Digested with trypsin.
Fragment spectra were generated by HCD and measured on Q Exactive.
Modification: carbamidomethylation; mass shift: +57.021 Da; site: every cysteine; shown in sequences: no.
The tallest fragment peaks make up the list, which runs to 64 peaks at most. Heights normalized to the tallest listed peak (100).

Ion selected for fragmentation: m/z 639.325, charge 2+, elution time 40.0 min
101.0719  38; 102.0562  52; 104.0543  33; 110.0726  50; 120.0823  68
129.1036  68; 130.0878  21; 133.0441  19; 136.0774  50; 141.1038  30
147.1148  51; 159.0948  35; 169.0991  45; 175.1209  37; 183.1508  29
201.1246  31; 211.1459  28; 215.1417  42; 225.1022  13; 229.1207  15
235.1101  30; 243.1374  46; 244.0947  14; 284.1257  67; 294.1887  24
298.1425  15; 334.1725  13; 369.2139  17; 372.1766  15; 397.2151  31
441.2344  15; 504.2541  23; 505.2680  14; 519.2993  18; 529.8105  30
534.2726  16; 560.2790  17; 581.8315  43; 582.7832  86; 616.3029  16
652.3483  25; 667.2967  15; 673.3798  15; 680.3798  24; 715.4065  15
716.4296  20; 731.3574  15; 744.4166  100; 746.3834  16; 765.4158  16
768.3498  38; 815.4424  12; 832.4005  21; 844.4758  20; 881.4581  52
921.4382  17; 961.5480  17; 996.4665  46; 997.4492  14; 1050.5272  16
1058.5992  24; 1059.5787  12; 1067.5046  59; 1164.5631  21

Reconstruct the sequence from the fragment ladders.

The precursor appears at m/z 639.325 with charge 2+; its neutral mass is 1276.635 Da.

Beginning at water plus a proton (19.018), read the y ions from the C-terminus:
y1 147.1148: +128.0970 = K
y2 294.1887: +147.0739 = F
y? 667.2967: +373.1080 = a gap, left open
y? 768.3498: +101.0531 = T
y? 996.4665: +228.1167 = perhaps D + L/I, or E + V (order unknown)
y? 1067.5046: +71.0381 = A
y? 1164.5631: +97.0585 = P
The whole peptide (MH+) lies 113.08 above the last y ion, matching L/I

Take a proton (1.007) as the start and read the b series from the N-terminus:
b2 211.1459: +210.1386 = perhaps L/I + P (order unknown)
b? 397.2151: +186.0692 = perhaps W, or A + D, or E + G (order unknown)

Given the precursor mass, the b ion at 397.2151 and the y ion at 996.4665 break bonds that are 115.03 apart: D
Given the precursor mass, the b ion at 397.2151 and the y ion at 768.3498 break bonds that are 113.09 apart: L/I

Reading, N- to C-terminus: LPADLT{373.1080}FK (unresolved stretches are given as masses). I and L are not distinguished.

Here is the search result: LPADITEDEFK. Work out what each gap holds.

EDE accounts for the 373.1080 gap (calc. 373.112).
Calculated mass 1276.619 Da; observed 1276.635 Da.

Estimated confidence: almost certain, 99%
Fragment annotation: 102.0562 (imm(E)); 120.0823 (imm(F)); 129.1036 (y1-H2O); 130.0878 (y1-NH3); 147.1148 (y1); 183.1508 (a2); 211.1459 (b2); 284.1257 (internal PAD); 294.1887 (y2); 397.2151 (b4); 582.7832 (y10^2); 667.2967 (y5); 768.3498 (y6); 996.4665 (y8); 1067.5046 (y9); 1164.5631 (y10)